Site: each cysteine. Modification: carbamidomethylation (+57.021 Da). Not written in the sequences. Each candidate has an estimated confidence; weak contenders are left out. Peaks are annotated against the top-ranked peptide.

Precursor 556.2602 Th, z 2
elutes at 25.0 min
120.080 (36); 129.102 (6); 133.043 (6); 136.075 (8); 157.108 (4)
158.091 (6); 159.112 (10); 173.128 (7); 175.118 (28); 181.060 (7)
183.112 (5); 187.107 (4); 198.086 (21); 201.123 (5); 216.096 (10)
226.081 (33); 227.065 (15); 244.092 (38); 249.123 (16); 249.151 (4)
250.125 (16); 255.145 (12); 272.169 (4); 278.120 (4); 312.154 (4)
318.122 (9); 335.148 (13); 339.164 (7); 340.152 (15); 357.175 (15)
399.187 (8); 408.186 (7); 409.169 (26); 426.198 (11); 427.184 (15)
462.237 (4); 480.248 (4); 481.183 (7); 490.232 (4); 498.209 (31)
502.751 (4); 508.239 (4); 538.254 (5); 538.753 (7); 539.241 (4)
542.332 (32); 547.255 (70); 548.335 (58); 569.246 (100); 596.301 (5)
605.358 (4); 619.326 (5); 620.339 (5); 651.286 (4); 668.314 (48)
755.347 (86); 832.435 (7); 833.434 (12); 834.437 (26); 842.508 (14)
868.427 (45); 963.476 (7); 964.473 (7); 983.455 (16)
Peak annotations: y1 175.118, y2 335.148, y3 498.209, y4 569.246, y5 668.314, y6 755.347, y7 868.427, y8 983.455, b2 244.092, b3 357.175, y1-H2O 157.108, y1-NH3 158.091, y2-NH3 318.122, y3-NH3 481.183, y5-NH3 651.286, b2-H2O 226.081, b2-NH3 227.065, b3-H2O 339.164, b3-NH3 340.152, b4-H2O 426.198, b4-NH3 427.184, b6-H2O 596.301, a2 216.096, precursor-H2O 2+ 547.255, int(SV-CO) 159.112, int(LS-CO) 173.128, int(LS-H2O) 183.112, int(SV) 187.107, int(LS) 201.123, Imm-C(cam) 133.043, Imm-Y 136.075
Sequence: QDLSVAYCR - probable, 90%
Mods: only the fixed ones
Molecular formula: C46H74N14O16S
Matched intensity: 64%
Backbone bonds with an ion: 8 of 8
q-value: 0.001
Species: Caenorhabditis elegans
Order not fixed by the main ion series: none

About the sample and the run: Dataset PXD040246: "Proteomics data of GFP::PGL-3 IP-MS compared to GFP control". The biological source of the sample is Caenorhabditis elegans. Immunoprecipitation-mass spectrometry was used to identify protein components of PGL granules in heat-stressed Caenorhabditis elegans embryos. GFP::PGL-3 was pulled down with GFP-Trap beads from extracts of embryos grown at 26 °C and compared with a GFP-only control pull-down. Proteins were subjected to digestion with trypsin. Which instrument and fragmentation? Orbitrap Exploris 480 and HCD.